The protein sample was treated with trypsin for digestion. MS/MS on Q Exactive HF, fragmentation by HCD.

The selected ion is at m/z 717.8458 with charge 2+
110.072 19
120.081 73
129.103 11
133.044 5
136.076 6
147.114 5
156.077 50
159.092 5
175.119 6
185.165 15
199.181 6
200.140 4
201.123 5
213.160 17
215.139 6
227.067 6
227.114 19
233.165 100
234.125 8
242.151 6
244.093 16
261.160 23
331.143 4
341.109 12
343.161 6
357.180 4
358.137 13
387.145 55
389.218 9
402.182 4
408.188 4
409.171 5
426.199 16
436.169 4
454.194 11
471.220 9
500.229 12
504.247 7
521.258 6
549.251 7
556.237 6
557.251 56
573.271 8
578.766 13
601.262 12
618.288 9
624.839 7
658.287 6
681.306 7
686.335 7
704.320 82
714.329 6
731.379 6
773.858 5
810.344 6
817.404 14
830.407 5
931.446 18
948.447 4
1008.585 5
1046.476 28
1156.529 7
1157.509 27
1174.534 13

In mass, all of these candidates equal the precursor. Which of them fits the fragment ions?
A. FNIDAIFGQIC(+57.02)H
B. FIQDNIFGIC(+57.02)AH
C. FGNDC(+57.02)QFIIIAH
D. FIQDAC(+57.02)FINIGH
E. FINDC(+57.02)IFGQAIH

B

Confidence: confident, 99%
Assigned peaks: 110.07 is imm(H); 120.08 is imm(F); 133.04 is imm(C(cam)); 156.08 is y1; 227.11 is y2; 233.17 is a2; 242.15 is internal IQ; 244.09 is internal QD; 261.16 is b2; 331.14 is internal GIC(+57.02); 343.16 is internal DNI; 357.18 is internal IQD; 358.14 is internal QDN; 387.15 is y3; 389.22 is b3; 402.18 is internal GIC(+57.02)A; 471.22 is internal IQDN; 500.23 is y4; 504.25 is b4; 557.25 is y5; 578.77 is y10-H2O++; 601.26 is b5-NH3; 618.29 is b5; 704.32 is y6; 731.38 is b6; 817.40 is y7; 931.45 is y8; 1046.48 is y9; 1156.53 is y10-H2O; 1157.51 is y10-NH3; 1174.53 is y10